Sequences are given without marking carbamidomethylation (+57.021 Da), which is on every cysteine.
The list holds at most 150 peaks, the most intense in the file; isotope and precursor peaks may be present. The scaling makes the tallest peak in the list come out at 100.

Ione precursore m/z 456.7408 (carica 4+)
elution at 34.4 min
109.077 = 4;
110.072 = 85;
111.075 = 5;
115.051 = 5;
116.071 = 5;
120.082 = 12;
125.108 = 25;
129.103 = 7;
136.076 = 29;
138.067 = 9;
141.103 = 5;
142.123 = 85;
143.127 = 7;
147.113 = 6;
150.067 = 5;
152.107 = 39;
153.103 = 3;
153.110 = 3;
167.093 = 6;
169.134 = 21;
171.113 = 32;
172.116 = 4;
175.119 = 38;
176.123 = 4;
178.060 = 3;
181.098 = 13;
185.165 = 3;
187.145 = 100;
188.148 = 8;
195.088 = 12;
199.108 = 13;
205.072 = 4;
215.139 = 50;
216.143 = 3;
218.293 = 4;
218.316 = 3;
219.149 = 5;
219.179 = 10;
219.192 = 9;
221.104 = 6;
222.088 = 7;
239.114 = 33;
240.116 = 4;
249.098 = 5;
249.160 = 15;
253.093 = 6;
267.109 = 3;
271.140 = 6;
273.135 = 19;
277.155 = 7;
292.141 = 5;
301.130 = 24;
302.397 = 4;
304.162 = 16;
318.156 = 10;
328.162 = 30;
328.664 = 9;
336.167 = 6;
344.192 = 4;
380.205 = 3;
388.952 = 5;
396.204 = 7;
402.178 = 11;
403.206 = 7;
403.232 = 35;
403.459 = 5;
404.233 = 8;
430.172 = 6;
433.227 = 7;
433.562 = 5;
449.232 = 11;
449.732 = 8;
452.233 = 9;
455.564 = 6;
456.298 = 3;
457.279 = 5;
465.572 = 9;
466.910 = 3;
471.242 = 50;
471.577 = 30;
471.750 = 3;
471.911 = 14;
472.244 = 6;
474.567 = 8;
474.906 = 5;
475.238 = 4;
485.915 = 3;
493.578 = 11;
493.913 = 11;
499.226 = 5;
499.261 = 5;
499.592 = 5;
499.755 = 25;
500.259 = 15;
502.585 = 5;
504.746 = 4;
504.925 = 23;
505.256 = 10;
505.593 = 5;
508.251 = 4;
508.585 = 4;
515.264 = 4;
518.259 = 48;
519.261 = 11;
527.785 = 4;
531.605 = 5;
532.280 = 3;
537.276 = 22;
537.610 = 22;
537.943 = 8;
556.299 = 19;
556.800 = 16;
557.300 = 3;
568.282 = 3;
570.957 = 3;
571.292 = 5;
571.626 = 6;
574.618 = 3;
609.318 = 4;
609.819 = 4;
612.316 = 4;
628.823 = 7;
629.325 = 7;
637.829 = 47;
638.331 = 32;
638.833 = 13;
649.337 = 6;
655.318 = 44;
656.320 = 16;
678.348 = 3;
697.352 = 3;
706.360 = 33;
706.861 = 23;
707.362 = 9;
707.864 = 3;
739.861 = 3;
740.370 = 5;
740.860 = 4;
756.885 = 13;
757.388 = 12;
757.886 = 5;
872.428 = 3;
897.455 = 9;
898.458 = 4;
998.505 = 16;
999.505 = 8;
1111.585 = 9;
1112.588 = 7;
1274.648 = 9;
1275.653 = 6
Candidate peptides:
* LTPTHYLTK(gg)HDVER [confident, 99%]
Mods: a diglycine remnant of ubiquitin on K9; Monoisotopic mass: 1822.9326 Da; Protein: Dolichyl-diphosphooligosaccharide--protein glycosyltransferase subunit 2 (RPN2, P04844); Position in protein: 23-36; Taxon: Homo sapiens; Neutral mass: 1822.934 Da; Order not fixed by the main ion series: none
Explained peaks: 175.119 = y1 +R, 304.162 = y2 +E, 403.232 = y3 +V, 518.259 = y4 +D, 655.318 = y5 +H, 328.162 = y5(2+), 897.455 = y6 +K(gg), 449.232 = y6(2+), 998.505 = y7 +T, 499.755 = y7(2+), 1111.585 = y8 +L, 556.299 = y8(2+), 1274.648 = y9 +Y, 637.829 = y9(2+), 706.360 = y10(2+) +H, 471.242 = y10(3+), 756.885 = y11(2+) +T, 504.925 = y11(3+), 537.276 = y12(3+) +P, 403.206 = y12(4+), 570.957 = y13(3+) +T, 215.139 = b2 +LT, 628.823 = y9-H2O(2+), 697.352 = y10-H2O(2+), 187.145 = a2, 171.113 = internal TP-CO, 181.098 = internal TP-H2O, 199.108 = internal TP, 221.104 = internal TH-H2O, 239.114 = internal TH, 249.160 = internal YL-CO, 253.093 = internal HD, 273.135 = internal HY-CO, 277.155 = internal YL, 301.130 = internal HY, 318.156 = internal PTH-H2O, 336.167 = internal PTH, 344.192 = internal TK(gg), 380.205 = internal K(gg)H, 402.178 = internal THY, 457.279 = internal LTK(gg), 515.264 = internal THYL, 612.316 = internal PTHYL, 110.072 = Imm-H, 136.076 = Imm-Y, 111.075 = Imm-H isotope, 172.116 = internal TP-CO isotope, 176.123 = y1 isotope, 188.148 = a2 isotope, 216.143 = b2 isotope, 240.116 = internal TH isotope, 328.664 = y5(2+) isotope, 403.459 = y12(4+) isotope, 404.233 = y3 isotope, 449.732 = y6(2+) isotope, 471.577 = y10(3+) isotope, 471.911 = y10(3+) 2nd isotope, 472.244 = y10(3+) 3rd isotope, 500.259 = y7(2+) isotope, 505.256 = y11(3+) isotope, 505.593 = y11(3+) 2nd isotope, 519.261 = y4 isotope, 537.610 = y12(3+) isotope, 537.943 = y12(3+) 2nd isotope, 556.800 = y8(2+) isotope, 557.300 = y8(2+) 2nd isotope, 571.292 = y13(3+) isotope, 571.626 = y13(3+) 2nd isotope, 629.325 = y9-H2O(2+) isotope, 638.331 = y9(2+) isotope, 638.833 = y9(2+) 2nd isotope, 656.320 = y5 isotope, 706.861 = y10(2+) isotope, 707.362 = y10(2+) 2nd isotope, 707.864 = y10(2+) 3rd isotope, 757.388 = y11(2+) isotope, 757.886 = y11(2+) 2nd isotope, 898.458 = y6 isotope, 999.505 = y7 isotope, 1112.588 = y8 isotope, 1275.653 = y9 isotope

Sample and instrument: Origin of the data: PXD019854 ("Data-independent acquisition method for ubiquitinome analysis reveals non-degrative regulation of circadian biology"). Biological source: Homo sapiens. Sample details: strain: U2OS; material: cells; treatment: MG132 (proteasome inhibitor); dose: 10 µM; time: 4 h; medium: DMEM with 10% fetal bovine serum; extract: diGly (K-ε-GG) antibody enrichment; fraction: pool P2. Protease used: trypsin. The fragmentation method was HCD, and the measurements were made on Q Exactive.